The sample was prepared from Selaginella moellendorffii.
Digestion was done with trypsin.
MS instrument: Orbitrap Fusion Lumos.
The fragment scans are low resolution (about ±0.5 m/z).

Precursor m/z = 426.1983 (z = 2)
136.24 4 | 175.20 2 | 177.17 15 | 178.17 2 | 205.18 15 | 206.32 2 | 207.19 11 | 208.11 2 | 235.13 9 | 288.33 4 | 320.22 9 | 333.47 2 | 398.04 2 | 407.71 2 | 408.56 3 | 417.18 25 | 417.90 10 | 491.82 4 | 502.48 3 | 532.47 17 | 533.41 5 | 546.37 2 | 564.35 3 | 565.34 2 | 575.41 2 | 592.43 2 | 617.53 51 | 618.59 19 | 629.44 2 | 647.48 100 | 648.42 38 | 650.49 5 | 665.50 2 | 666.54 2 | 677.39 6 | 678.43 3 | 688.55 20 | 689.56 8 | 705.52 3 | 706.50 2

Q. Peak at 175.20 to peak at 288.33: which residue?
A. A gap of 113.13 fits leucine or isoleucine (L/I), residue mass 113.08.

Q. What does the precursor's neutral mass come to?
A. In daltons, 850.382, from (m/z − 1.00728) × 2.

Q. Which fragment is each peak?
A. {"y5": 647.48, "y5 iso1": 648.42, "y4": 532.47, "a2": 177.17, "b2": 205.18, "b3": 320.22, "b6": 677.39, "y4 iso1": 533.41, "y2": 288.33, "b6 iso1": 678.43, "b5": 564.35, "y6²⁺": 398.04, "y1": 175.20, "b5-H2O": 546.37, "y5-H2O": 629.44}

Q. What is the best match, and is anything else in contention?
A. GFDDEIR (very strong)

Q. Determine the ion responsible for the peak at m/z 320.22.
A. The annotation at m/z 320.22 is b3, which stands for the first 3 residues (GFD), charge 1+.

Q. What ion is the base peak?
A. m/z: 647.48 | Ion: y5 | Description: the last 5 residues (DDEIR), charge 1+